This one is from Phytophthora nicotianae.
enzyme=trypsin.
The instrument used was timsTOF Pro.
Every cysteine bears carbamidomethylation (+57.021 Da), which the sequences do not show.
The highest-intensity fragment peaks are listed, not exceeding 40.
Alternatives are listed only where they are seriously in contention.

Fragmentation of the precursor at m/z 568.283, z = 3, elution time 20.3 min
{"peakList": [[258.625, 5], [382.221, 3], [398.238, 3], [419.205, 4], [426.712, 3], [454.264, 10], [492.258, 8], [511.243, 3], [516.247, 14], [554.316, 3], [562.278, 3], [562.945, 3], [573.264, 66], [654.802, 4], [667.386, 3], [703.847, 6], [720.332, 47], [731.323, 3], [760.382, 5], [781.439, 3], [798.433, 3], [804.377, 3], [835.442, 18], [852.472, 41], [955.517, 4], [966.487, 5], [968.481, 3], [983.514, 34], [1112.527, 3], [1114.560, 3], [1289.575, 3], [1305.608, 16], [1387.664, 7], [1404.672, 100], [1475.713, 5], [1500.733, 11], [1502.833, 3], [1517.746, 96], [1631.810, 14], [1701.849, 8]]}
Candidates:
1) ANIVRPSNMFGPEDR: 99%
Intensity explained: 85%; Cleavages seen: 8 of 14; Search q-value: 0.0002; Peptide ends: one end was not made by the enzyme; Order not fixed by the main ion series: R5-N8, P12-R15
Peak annotations: 258.625: y4²⁺, 398.238: b4, 492.258: b9²⁺, 516.247: y4, 562.278: prec-H2O³⁺, 573.264: y5, 720.332: y6, 835.442: b8-NH3, 852.472: b8, 955.517: a9, 966.487: b9-NH3, 983.514: b9, 1305.608: y11, 1387.664: y12-NH3, 1404.672: y12, 1500.733: y13-NH3, 1517.746: y13, 1631.810: y14